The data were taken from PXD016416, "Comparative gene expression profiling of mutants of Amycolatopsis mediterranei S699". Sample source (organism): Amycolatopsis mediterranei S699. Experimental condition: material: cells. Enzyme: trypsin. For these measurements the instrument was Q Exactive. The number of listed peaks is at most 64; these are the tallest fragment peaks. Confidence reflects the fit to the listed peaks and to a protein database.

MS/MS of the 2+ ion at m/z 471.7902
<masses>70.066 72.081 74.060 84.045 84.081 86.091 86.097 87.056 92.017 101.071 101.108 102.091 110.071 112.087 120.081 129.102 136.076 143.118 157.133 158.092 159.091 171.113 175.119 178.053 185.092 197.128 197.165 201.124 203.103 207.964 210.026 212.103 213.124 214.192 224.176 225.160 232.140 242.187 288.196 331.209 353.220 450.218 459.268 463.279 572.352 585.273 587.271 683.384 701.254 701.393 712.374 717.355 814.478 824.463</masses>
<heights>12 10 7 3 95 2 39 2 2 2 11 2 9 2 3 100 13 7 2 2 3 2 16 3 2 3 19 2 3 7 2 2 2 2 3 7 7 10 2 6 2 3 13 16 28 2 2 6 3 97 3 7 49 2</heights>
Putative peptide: KIELQVGR [very high]
PTMs: none
Theoretical neutral mass: 941.5658 Da
Bonds covered: 7 of 7
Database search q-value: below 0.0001
Source protein: DUF445 domain-containing protein (RAM_02160, A0A9R0U5V5)
Location: 397-404
Identified fragments:
175.119	y1
232.140	y2
331.209	y3
459.268	y4
572.352	y5
701.393	y6
814.478	y7
242.187	b2
158.092	y1-NH3
683.384	y6-H2O
224.176	b2-H2O
225.160	b2-NH3
353.220	b3-H2O
101.108	a1
214.192	a2
463.279	precursor-NH3^2+
72.081	imm V
84.045	imm E-H2O
84.081	imm K-NH3
86.097	imm L/I
101.071	imm Q
112.087	imm R-NH3